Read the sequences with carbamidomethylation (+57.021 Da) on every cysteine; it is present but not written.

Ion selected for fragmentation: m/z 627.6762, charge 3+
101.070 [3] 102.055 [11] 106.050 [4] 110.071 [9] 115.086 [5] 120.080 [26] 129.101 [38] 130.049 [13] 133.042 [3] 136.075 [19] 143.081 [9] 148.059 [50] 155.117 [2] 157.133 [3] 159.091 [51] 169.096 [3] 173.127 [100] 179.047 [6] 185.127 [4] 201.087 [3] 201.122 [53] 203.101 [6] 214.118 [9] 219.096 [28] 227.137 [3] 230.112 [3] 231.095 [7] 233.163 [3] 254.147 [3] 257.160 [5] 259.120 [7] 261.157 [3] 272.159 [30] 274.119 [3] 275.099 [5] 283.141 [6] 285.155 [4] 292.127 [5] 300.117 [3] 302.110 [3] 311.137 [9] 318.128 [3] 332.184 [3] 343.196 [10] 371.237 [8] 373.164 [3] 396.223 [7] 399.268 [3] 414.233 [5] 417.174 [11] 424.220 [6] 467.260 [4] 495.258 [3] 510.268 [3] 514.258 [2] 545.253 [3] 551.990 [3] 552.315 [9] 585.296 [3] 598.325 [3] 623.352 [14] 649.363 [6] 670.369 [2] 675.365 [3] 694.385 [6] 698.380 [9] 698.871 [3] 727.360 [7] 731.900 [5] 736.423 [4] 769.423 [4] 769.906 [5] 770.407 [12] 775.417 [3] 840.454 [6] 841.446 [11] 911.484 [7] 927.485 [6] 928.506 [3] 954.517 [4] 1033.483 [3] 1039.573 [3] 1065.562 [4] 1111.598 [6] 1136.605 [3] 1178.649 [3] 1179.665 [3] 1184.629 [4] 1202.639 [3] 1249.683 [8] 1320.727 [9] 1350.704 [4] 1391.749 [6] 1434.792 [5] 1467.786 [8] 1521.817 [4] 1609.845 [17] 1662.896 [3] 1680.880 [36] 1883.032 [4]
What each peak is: 173.127 -> a2, 201.122 -> b2, 148.059 -> y1, 1680.880 -> y16, 272.159 -> b3, 219.096 -> y2, 120.080 -> imm(F), 136.075 -> imm(Y), 1609.845 -> y15, 130.049 -> y1-H2O, 770.407 -> y6, 102.055 -> imm(E), 841.446 -> y7, 343.196 -> b4, 552.315 -> internal-KYFL, 214.118 -> internal-AAA, 143.081 -> internal-AA, 311.137 -> internal-YF, 1467.786 -> y13, 396.223 -> b5-H2O, 283.141 -> internal-YF-CO, 424.220 -> internal-YFL, 1111.598 -> b12, 927.485 -> b10, 769.906 -> y14²⁺, 414.233 -> b5, 115.086 -> internal-AA-CO, 257.160 -> internal-KQ, 185.127 -> internal-LA, 285.155 -> internal-AAAA, 1065.562 -> y9-H2O, 954.517 -> y8, 467.260 -> b6-H2O, 775.417 -> b15²⁺, 254.147 -> b3-H2O, 510.268 -> internal-AKYF, 201.087 -> y2-H2O, 261.157 -> internal-FL, 332.184 -> y3, 233.163 -> internal-FL-CO, 698.871 -> y12²⁺, 157.133 -> internal-LA-CO, 1662.896 -> b16, 495.258 -> internal-YFLA, 101.070 -> imm(Q), 670.369 -> y11²⁺
Interpretation: SLAAAAGKQELAKYFLAE
Probability: 0.99
Modifications: none
Chemical formula: C86H137N21O26
Calculated mass: 1880.0044 Da
Mass error: +1.3 ppm
Matched intensity: 63%
Protein: Somatostatin (SST, P61278)
Position in protein: 38-55
Organism: Homo sapiens
Order not fixed by the main ion series: S1-L2, K8-E10, K13-F15

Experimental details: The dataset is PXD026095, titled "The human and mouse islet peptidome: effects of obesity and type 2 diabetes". The study covers Homo sapiens and Mus musculus. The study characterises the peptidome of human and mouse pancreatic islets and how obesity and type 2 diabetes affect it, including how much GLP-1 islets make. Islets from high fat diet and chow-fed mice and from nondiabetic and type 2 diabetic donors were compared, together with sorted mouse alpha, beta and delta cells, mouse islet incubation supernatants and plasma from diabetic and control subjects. Measurement was carried out with no protease digestion. The peptides were measured on Q Exactive.